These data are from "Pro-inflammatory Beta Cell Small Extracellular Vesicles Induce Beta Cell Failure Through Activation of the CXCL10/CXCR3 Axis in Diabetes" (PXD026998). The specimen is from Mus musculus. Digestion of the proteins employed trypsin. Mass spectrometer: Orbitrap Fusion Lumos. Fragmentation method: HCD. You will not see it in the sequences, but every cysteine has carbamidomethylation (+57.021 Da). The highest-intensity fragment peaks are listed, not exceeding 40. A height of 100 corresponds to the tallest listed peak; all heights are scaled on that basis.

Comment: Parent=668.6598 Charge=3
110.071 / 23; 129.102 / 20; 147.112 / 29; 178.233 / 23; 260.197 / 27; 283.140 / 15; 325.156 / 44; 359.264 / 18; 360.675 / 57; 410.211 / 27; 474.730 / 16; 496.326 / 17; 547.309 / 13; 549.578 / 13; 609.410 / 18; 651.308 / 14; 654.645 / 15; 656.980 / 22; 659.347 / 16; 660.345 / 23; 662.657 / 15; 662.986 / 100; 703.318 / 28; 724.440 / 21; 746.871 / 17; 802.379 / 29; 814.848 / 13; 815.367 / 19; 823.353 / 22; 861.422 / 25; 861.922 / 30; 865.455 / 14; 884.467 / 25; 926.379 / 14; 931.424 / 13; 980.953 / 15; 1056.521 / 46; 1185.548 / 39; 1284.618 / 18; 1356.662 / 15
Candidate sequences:
- (+26.02)-QQTQHAVEGDCDIHVLK (tentative)
Labelled peaks: 110.07 (imm H); 129.10 (y1-H2O); 147.11 (y1); 260.20 (y2); 283.14 (b2); 325.16 (b5++); 359.26 (y3); 360.68 (b6++); 410.21 (b7++); 474.73 (b8++); 496.33 (y4); 609.41 (y5); 662.66 (precursor-H2O+++); 662.99 (precursor-NH3+++); 703.32 (b6-NH3); 724.44 (y6); 746.87 (y13++); 802.38 (b7-NH3); 814.85 (b14-NH3++); 823.35 (b14++); 861.42 (y15++); 861.92 (y15++ 13C); 884.47 (y7); 931.42 (b8-NH3); 1056.52 (y9); 1185.55 (y10); 1284.62 (y11)